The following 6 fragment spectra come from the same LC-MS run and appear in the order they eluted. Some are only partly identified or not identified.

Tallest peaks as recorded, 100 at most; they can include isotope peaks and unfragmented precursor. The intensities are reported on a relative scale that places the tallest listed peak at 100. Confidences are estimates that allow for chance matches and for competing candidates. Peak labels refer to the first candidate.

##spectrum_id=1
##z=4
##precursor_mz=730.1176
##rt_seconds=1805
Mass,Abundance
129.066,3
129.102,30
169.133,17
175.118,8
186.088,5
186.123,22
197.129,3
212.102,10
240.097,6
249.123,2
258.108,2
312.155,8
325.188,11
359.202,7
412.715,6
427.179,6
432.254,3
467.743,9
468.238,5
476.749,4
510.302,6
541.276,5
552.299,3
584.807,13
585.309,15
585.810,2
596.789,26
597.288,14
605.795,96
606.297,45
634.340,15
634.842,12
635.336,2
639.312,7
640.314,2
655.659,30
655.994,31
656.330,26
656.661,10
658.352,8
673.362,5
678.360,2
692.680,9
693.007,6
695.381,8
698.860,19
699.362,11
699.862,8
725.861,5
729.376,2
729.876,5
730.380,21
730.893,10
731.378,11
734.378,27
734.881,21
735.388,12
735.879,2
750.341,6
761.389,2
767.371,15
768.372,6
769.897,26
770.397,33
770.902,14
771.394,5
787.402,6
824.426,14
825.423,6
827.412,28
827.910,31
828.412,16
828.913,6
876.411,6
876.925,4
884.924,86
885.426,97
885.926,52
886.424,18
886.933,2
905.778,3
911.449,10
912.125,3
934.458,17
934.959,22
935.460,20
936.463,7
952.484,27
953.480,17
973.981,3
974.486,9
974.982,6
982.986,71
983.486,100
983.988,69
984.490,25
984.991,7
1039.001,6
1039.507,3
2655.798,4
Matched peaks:
y1 +R 175.118
y3 +KE 432.254
y5 +PE 658.352
y9^2 584.807
y10^2 +V 634.340
y11^2 +E 698.860
y12^2 +A 734.378
y13^2 +A 769.897
y14^2 +D 827.412
y15^2 +D 884.924
y16^2 +V 934.458
y17^2 +P 982.986
y17^3 655.659
b2 +GK 186.123
b5 +PNI 510.302
b7 +GQ 695.381
b8 +E 824.426
b8^2 412.715
b9 +Q 952.484
b9^2 476.749
y12-NH3^2 725.861
y13-NH3^2 761.389
y15-NH3^2 876.411
y17-H2O^2 973.981
b7-NH3 678.360
b9-H2O^2 467.743
internal PV-CO 169.133
internal GQ 186.088
internal PV 197.129
internal PN 212.102
internal QE-H2O 240.097
internal QE 258.108
internal PVD 312.155
internal PNI 325.188
internal PVDD 427.179
internal PNIGQE 639.312
y9^2 isotope 585.309
y9^2 2nd isotope 585.810
y10^2 isotope 634.842
internal PNIGQE isotope 640.314
y17^3 isotope 655.994
y17^3 2nd isotope 656.330
y17^3 3rd isotope 656.661
y11^2 isotope 699.362
y11^2 2nd isotope 699.862
y12^2 isotope 734.881
y12^2 2nd isotope 735.388
y13^2 isotope 770.397
y13^2 2nd isotope 770.902
b8 isotope 825.423
y14^2 isotope 827.910
y14^2 2nd isotope 828.412
y14^2 3rd isotope 828.913
y15^2 isotope 885.426
y15^2 2nd isotope 885.926
y15^2 3rd isotope 886.424
y16^2 isotope 934.959
y16^2 2nd isotope 935.460
b9 isotope 953.480
y17-H2O^2 isotope 974.486
y17-H2O^2 2nd isotope 974.982
y17^2 isotope 983.486
y17^2 2nd isotope 983.988
y17^2 3rd isotope 984.490
Plausible peptides:
* GKPNIGQEQPVDDAAEVPQREPEKER via the M+1 peak [90%]
Mods: none; Explained intensity: 76%; Bonds covered: 16 of 25

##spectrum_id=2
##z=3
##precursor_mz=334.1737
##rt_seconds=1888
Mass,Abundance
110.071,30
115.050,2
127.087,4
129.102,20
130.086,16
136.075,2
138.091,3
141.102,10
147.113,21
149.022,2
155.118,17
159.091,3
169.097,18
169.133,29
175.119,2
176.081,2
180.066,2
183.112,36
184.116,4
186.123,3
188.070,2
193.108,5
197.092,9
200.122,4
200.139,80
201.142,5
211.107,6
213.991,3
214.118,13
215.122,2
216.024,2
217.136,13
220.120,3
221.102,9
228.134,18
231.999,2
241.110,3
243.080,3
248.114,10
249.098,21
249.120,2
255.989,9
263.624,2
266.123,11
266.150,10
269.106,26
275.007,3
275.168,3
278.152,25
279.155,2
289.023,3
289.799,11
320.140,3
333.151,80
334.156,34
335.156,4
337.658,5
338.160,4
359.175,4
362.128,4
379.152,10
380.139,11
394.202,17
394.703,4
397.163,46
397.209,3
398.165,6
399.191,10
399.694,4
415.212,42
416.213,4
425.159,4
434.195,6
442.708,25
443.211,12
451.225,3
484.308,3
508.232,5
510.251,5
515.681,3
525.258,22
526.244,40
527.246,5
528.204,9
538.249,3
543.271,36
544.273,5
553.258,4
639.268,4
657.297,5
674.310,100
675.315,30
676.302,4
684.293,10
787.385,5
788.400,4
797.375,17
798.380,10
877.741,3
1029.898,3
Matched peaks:
y1 +K 147.113
y2 +M 278.152
y3 +H 415.212
y4 +Q 543.271
y5 +M 674.310
y5^2 337.658
y6 +L 787.385
y6^2 394.202
y7^2 +N 451.225
b2 +VN 214.118
y1-H2O 129.102
y1-NH3 130.086
y4-H2O 525.258
y4-NH3 526.244
y4-NH3^2 263.624
y7-NH3^2 442.708
b2-NH3 197.092
a2 186.123
internal NLM 359.175
internal MQH 397.163
internal LMQH 510.251
internal MQHM 528.204
immonium H 110.071
b2 isotope 215.122
y2 isotope 279.155
y5^2 isotope 338.160
y6^2 isotope 394.703
internal MQH isotope 398.165
y3 isotope 416.213
y7-NH3^2 isotope 443.211
y4-NH3 isotope 527.246
y4 isotope 544.273
y5 isotope 675.315
Plausible peptides:
* VNLMQHMK [99%]
Mods: none; Explained intensity: 47%; Bonds covered: 7 of 7

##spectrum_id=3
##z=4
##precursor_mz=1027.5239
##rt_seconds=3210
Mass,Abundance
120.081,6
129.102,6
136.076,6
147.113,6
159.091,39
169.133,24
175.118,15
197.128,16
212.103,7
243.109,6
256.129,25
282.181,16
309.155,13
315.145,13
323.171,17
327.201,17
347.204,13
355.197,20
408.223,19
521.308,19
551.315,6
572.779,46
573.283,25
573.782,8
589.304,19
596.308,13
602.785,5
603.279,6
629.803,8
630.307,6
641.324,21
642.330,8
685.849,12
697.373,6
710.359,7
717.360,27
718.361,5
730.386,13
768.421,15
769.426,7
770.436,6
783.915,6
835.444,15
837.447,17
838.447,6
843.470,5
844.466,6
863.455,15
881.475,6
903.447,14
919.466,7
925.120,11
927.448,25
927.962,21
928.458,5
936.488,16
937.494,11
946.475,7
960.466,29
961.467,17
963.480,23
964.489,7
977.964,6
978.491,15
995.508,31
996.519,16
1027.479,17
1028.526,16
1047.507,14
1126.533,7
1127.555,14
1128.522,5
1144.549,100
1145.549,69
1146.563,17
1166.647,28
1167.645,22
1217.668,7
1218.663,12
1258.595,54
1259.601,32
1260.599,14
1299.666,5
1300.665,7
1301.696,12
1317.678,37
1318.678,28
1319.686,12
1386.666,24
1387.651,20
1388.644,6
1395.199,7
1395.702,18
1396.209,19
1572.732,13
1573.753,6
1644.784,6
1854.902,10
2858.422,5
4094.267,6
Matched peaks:
y1 +R 175.118
y3 +TA 347.204
y5 +NQ 589.304
y6 +Q 717.360
y7 +W 903.447
y8 +G 960.466
y9 +S 1047.507
y10 +P 1144.549
y10^2 572.779
y11 +N 1258.595
y11^2 629.803
y12 +Q 1386.666
y13 +W 1572.732
y16^2 +PLA 927.448
y17^2 +T 977.964
y24^2 1395.199
b3 +SAP 256.129
b4 +V 355.197
b6 +PV 551.315
b9 +TTQ 881.475
b10 +N 995.508
b14 1317.678
y10-H2O 1126.533
b9-H2O 863.455
b10-NH3 978.491
b14-H2O 1299.666
b14-NH3 1300.665
a4 327.201
internal PV-CO 169.133
internal PV 197.128
internal NP 212.103
internal QN 243.109
internal PLA 282.181
internal NPP 309.155
internal WQ 315.145
internal PPGA 323.171
internal PPNV 408.223
internal PPNVL 521.308
internal PVTTQN 641.324
internal PLAWQN 710.359
immonium W 159.091
y10^2 isotope 573.283
y10^2 2nd isotope 573.782
y11^2 isotope 630.307
internal PVTTQN isotope 642.330
y6 isotope 718.361
y8 isotope 961.467
b10 isotope 996.519
y10 isotope 1145.549
y11 isotope 1259.601
y11 2nd isotope 1260.599
b14 isotope 1318.678
b14 2nd isotope 1319.686
y24^2 isotope 1395.702
y24^2 2nd isotope 1396.209
Plausible peptides:
* SAPVPVTTQNPPGAPPNVLWQTPLAWQNPSGWQNQTAR via the M+1 peak [90%]
Mods: none; Explained intensity: 70%; Bonds covered: 19 of 37

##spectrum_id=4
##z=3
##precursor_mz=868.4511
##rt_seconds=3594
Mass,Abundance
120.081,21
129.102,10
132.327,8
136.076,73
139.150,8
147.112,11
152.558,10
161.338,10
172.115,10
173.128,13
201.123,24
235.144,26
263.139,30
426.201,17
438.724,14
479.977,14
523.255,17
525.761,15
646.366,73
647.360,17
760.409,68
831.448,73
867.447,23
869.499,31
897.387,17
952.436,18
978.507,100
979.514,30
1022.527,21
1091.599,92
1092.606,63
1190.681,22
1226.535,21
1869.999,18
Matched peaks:
y5 646.366
y6 +N 760.409
y7 +A 831.448
y8 +F 978.507
y9 +L 1091.599
b2 +VY 263.139
b3 +Y 426.201
a2 235.144
internal LS-CO 173.128
internal LS 201.123
immonium F 120.081
immonium Y 136.076
y8 isotope 979.514
y9 isotope 1092.606
Plausible peptides:
* VYYTLSDVGANQTVLFANPNFLR via the M+1 peak [90%]
Mods: none; Explained intensity: 69%; Bonds covered: 7 of 22

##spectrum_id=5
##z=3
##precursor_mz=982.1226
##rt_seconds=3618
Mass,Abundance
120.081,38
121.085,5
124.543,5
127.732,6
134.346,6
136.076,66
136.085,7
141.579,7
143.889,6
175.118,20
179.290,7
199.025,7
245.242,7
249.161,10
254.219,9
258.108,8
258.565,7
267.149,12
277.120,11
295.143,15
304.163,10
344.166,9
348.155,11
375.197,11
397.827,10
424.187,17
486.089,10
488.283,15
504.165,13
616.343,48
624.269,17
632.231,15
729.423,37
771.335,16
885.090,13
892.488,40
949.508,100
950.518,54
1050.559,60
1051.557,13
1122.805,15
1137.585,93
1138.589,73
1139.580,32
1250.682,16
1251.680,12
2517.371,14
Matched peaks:
y1 +R 175.118
y2 +E 304.163
y3 +A 375.197
y4 +I 488.283
y5 +Q 616.343
y6 +L 729.423
y7 +Y 892.488
y8 +G 949.508
y9 +T 1050.559
y10 +S 1137.585
y11 +L 1250.682
b2 +FF 295.143
b3 +E 424.187
b5 +EA 624.269
b6 +F 771.335
a2 267.149
internal EQ 258.108
internal FE 277.120
internal EAF 348.155
immonium F 120.081
immonium Y 136.076
immonium F isotope 121.085
y8 isotope 950.518
y9 isotope 1051.557
y10 isotope 1138.589
y11 isotope 1251.680
Plausible peptides:
* FFEEAFQQDMEQYLSTGYLQIAER via the M+1 peak [85%]
Mods: none; Explained intensity: 79%; Bonds covered: 15 of 23

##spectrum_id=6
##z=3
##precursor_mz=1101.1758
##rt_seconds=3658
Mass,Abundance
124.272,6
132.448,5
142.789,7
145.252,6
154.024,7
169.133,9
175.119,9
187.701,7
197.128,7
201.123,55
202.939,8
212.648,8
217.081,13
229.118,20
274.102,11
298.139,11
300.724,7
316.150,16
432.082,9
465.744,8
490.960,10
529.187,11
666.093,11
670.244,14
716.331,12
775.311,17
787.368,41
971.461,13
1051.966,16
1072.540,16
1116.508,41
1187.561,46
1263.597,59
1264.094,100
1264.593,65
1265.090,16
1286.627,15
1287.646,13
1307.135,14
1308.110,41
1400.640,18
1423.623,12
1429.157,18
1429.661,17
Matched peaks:
y1 +R 175.119
y6 716.331
y7 +A 787.368
y10 +TAL 1072.540
y11 +D 1187.561
y12 +V 1286.627
y19^2 1051.966
y23^2 1263.597
y24^2 +S 1307.135
b2 +DI 229.118
b3 +S 316.150
b8 775.311
b3-H2O 298.139
a2 201.123
internal PV-CO 169.133
internal PV 197.128
internal SE 217.081
internal SEG 274.102
y23^2 isotope 1264.094
y23^2 2nd isotope 1264.593
y23^2 3rd isotope 1265.090
Plausible peptides:
* DISEGGESPVVQSDEEEVQVDTALATSHTDR via the M+1 peak [50%]
* DISEGGESPVVQ[Deamidated]SDEEEVQVDTALATSHTDR [40%]

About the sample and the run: The biological source of the sample is Homo sapiens. The proteins had been digested by trypsin. Fragmentation | HCD.